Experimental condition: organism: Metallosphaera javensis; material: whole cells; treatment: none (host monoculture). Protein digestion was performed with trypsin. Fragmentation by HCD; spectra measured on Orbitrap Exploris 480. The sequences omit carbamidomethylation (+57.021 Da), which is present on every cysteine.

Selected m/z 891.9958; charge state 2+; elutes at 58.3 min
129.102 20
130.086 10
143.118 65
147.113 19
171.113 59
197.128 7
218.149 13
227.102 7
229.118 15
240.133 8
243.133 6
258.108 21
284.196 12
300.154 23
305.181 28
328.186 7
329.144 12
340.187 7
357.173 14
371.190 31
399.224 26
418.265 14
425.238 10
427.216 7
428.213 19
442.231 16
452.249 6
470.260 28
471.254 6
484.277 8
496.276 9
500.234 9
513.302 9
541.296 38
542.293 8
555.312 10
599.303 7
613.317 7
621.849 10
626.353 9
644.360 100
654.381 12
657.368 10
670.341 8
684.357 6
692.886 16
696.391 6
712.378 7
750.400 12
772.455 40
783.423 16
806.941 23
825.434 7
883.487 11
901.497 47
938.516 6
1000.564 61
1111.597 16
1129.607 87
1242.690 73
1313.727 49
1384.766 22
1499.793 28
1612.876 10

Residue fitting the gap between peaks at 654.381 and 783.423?
The distance between the peaks is 129.042, which fits the residue mass of glutamate (E), 129.043.

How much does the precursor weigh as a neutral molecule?
By the relation M = (m/z − 1.00728) × 2, M is 1781.977 Da.

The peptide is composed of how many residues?
A total of 17 residues.

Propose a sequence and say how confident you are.
1) AVLDAALEVEKPEISAK 0.99

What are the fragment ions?
129.102 y1-H2O | 130.086 y1-NH3 | 143.118 a2 | 147.113 y1 | 171.113 b2 | 218.149 y2 | 227.102 int. PE | 229.118 int. LD | 243.133 int. LE | 258.108 int. DAA | 284.196 b3 | 300.154 int. LDA | 305.181 y3 | 328.186 int. VLD | 340.187 int. PEI | 371.190 int. LDAA | 399.224 b4 | 418.265 y4 | 427.216 int. PEIS | 452.249 b5-H2O | 470.260 b5 | 513.302 a6 | 541.296 b6 | 621.849 y11 2+ | 626.353 y6-H2O | 644.360 y6 | 654.381 b7 | 657.368 y12 2+ | 692.886 y13 2+ | 750.400 y14 2+ | 772.455 y7 | 783.423 b8 | 806.941 y15 2+ | 883.487 prec-NH3 2+ | 901.497 y8 | 1000.564 y9 | 1111.597 y10-H2O | 1129.607 y10 | 1242.690 y11 | 1313.727 y12 | 1384.766 y13 | 1499.793 y14 | 1612.876 y15

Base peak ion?
m/z: 644.360 | Ion: y6 | Description: the last 6 residues (PEISAK), charge 1+